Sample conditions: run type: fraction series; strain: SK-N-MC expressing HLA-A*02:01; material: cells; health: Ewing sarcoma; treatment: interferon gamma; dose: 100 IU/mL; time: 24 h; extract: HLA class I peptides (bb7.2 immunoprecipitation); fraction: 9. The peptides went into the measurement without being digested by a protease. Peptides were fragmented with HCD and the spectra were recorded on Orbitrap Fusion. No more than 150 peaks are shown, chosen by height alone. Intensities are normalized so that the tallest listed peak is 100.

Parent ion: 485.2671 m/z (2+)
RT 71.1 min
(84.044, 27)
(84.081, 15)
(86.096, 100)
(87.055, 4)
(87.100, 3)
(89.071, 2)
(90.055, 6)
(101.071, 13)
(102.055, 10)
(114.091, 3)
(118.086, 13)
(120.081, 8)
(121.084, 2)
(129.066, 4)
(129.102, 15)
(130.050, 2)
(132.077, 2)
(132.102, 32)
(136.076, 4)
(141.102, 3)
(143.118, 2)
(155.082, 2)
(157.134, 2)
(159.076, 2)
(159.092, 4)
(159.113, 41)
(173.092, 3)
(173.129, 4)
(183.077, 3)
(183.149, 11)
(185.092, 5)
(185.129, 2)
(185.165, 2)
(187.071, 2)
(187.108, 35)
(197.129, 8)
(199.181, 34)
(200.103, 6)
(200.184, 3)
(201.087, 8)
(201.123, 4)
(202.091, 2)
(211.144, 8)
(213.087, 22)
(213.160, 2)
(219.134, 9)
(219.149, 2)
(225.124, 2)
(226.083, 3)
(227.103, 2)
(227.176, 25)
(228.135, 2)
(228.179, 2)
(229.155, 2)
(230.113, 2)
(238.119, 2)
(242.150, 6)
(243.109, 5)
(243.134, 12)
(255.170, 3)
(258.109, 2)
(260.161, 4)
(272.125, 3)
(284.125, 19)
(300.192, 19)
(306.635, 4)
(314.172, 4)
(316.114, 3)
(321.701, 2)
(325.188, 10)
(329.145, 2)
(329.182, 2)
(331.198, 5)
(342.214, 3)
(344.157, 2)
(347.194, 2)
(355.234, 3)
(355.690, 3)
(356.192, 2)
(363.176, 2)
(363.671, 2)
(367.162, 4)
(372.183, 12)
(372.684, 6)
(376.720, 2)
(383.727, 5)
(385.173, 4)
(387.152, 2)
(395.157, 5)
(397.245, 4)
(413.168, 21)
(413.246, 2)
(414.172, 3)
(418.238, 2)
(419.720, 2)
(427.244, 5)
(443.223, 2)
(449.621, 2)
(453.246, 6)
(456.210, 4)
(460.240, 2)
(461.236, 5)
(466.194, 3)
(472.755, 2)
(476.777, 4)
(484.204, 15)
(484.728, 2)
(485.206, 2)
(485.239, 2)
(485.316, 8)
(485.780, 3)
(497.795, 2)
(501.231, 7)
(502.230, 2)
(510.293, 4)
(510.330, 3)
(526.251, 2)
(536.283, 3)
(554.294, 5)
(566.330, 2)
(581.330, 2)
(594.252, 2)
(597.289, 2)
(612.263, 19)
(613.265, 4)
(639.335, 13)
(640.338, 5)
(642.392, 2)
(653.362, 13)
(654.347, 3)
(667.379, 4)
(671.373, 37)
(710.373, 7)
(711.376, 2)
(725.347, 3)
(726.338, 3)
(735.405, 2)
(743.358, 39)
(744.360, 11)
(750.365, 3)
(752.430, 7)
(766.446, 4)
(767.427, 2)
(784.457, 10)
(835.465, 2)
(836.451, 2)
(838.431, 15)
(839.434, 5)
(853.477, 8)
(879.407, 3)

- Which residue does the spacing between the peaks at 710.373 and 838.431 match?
  The observed gap, 128.058, agrees with the residue mass of glutamine (Q), 128.059.

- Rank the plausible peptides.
  LLPDAEAQL
Reliability: 0.99
Could also be: -

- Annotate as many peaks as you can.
  imm. L/I	86.096
y7	743.358
a2	199.181
y1	132.102
imm. E-H2O	84.044
b2	227.176
int PDAE	413.168
int PDAEAQ	612.263
int PDA	284.125
b8	838.431
int PDAEA	484.204
b6	639.335
imm. Q	101.071
y2-NH3	243.134
y7 isotope	744.360
imm. E	102.055
b7	710.373
y2-H2O	242.150
y3	331.198
b8 isotope	839.434
b6 isotope	640.338
int PDAEAQ isotope	613.265
y3-NH3	314.172
y2	260.161
b5	510.293
y7-H2O	725.347
a2 isotope	200.184
y1-H2O	114.091
int DAE	316.114
int AEA	272.125
y7-NH3	726.338
int PDAE isotope	414.172
imm. L/I isotope	87.100
int PDAEA isotope	485.206
b2 isotope	228.179
b7 isotope	711.376
int DAEA	387.152
int EAQ	329.145
y4	460.240
Probably co-isolated: SVLPINQTV (2+, m/z 485.78): y1 118.086, b2 187.108, y2 219.134, b3 300.192, y3 347.194, b4 397.245, y4 461.236, b5 510.330, y6 671.373, b7 752.430, y7 784.457, b8 853.477